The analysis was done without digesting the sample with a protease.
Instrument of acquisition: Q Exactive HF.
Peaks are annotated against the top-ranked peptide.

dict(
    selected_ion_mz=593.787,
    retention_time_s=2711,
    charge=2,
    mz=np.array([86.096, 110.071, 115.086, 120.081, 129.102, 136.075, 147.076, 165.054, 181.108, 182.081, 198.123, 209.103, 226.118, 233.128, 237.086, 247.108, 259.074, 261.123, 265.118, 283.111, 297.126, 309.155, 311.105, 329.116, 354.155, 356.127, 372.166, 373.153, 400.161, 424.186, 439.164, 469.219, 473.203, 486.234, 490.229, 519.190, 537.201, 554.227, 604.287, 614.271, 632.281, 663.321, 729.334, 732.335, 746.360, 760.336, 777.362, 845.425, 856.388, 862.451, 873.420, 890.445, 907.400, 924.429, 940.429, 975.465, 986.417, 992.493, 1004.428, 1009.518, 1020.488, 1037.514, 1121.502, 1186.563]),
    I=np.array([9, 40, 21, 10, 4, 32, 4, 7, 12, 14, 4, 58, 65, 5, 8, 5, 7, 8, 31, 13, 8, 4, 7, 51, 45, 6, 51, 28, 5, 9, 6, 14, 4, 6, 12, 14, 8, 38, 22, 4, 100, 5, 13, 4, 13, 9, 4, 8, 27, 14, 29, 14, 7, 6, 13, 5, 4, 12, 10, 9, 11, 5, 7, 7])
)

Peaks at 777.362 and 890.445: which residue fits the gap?
Gap of 113.083 observed, consistent with residue mass 113.084 for leucine or isoleucine (L/I).

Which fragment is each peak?
297.126 y2; 209.103 b2; 663.321 b6; 777.362 b7; 890.445 b8; 1037.514 b9; 760.336 b7-NH3; 873.420 b8-NH3; 1020.488 b9-NH3; 181.108 a2; 862.451 a8; 1009.518 a9; 1186.563 prec; 86.096 immonium L/I; 110.071 immonium H; 120.081 immonium F

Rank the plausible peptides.
HAKDPNNLFM
Probability: 0.99
Other possibilities: nothing close
Apparently also in the isolation window: HAYPYPQM(+15.99)Y, 2+, precursor 593.26. Ions: 182.081 y1; 329.116 y2; 372.166 b3; 469.219 b4; 554.227 y4; 632.281 b5; 729.334 b6; 1004.428 b8